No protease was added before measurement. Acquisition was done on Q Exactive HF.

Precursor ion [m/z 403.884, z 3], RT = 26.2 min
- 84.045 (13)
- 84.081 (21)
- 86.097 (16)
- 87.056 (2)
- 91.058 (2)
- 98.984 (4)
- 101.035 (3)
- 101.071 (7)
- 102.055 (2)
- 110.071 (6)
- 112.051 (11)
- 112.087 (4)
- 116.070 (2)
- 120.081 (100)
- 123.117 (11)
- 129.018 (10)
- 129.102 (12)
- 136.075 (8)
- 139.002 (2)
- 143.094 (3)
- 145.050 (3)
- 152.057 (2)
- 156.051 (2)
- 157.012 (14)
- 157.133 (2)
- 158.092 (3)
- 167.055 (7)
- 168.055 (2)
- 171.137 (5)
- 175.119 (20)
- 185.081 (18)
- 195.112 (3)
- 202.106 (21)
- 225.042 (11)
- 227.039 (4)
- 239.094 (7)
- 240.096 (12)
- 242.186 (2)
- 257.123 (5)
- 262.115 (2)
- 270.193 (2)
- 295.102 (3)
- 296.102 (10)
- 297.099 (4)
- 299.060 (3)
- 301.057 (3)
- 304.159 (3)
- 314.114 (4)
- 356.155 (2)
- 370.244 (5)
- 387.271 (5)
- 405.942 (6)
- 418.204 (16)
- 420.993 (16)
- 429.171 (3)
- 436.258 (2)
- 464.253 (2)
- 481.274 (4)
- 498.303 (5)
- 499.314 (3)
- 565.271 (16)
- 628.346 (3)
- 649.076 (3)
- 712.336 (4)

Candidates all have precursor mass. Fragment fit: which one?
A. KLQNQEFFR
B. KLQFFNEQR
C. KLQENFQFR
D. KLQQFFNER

D, which is KLQQFFNER. Number of matched b and y ions: 3 for A, 3 for B, 3 for C and 8 for D.

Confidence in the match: near certain, 99%
Peaks accounted for:
ion	m/z
Imm-F	120.081
Imm-K-NH3	84.081
y1+	175.119
y4+	565.271
y3+	418.204
Imm-L/I	86.097
Imm-E-H2O	84.045
Imm-Q	101.071
b3+	370.244
b4+	498.303
b4-NH3+	481.274
y5+	712.336
Imm-R-NH3	112.087
y2+	304.159
y1-NH3+	158.092
b5-NH3+	628.346
Imm-E	102.055
b2+	242.186
Imm-N	87.056